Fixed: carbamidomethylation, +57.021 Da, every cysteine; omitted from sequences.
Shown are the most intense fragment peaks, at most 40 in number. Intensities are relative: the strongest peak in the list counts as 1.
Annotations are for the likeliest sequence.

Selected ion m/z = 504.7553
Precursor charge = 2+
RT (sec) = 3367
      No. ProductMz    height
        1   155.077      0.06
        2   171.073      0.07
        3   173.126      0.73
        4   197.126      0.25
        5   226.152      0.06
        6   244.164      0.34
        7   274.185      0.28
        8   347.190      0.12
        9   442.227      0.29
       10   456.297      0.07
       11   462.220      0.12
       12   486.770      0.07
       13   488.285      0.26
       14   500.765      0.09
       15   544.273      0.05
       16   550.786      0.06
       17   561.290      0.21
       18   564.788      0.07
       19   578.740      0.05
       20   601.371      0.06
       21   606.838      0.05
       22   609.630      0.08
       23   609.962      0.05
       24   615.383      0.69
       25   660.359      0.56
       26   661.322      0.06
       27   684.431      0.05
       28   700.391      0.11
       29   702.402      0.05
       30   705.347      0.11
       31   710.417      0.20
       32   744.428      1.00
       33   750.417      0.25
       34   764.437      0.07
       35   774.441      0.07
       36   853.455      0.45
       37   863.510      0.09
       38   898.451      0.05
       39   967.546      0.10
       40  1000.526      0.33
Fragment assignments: 244.164: y2 +PK, 488.285: y4 +PF, 601.371: y5 +L, 764.437: y6 +Y
Best match: EDYLPFPK
How sure: 0.90
PTMs: none | Precursor mass error: -0.3 ppm | Share of listed intensity explained: 9% | Backbone bonds with an ion: 4 of 7 | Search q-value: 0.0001 | Precursor neutral mass: 1007.496 Da

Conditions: The specimen is from Cuniculiplasma divulgatum. Cells bead-beaten in ammonium bicarbonate with protease inhibitors; RapiGest denaturation, DTT/iodoacetamide, overnight trypsin digestion; glycophosphorylase B standard spiked; nanoACQUITY UPLC with SYNAPT G2-Si label-free quantification. Sample details: strain: S5 (JCM 30642T); material: cells; medium: modified DSMZ medium 88. Cleavage enzyme: trypsin.